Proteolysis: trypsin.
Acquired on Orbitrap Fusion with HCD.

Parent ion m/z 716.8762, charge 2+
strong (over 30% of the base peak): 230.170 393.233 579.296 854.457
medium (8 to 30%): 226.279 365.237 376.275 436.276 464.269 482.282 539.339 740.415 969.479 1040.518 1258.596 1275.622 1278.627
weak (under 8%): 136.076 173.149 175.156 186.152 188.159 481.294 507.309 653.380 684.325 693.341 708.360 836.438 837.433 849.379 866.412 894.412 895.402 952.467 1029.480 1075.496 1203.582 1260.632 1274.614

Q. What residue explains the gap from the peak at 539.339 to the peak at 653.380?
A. Measured gap 114.041 versus residue mass 114.043: a match to asparagine (N).

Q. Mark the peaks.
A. 230.17 intact tag, 579.30 b3, 854.46 y5, 393.23 b1, 376.28 y1, 464.27 b2, 969.48 y6, 365.24 a1, 1040.52 y7, 539.34 y2, 740.42 y4, 436.28 a2, 653.38 y3, 837.43 y5-NH3, 708.36 prec-NH3++, 894.41 b6, 693.34 b4, 136.08 immonium Y, 836.44 y5-H2O

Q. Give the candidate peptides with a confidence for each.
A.
1) [TMT6plex]-YAN[Deamidated]NSNYK[TMT6plex] (prob. 99%)

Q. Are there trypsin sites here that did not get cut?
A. Missed cleavages: none.

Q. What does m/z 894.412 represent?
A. That peak, m/z 894.412, is b6: the first 6 residues (YANNSN), charge 1+.

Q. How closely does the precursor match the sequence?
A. The calculated value is m/z 716.8773, and the resulting error is -1.5 ppm.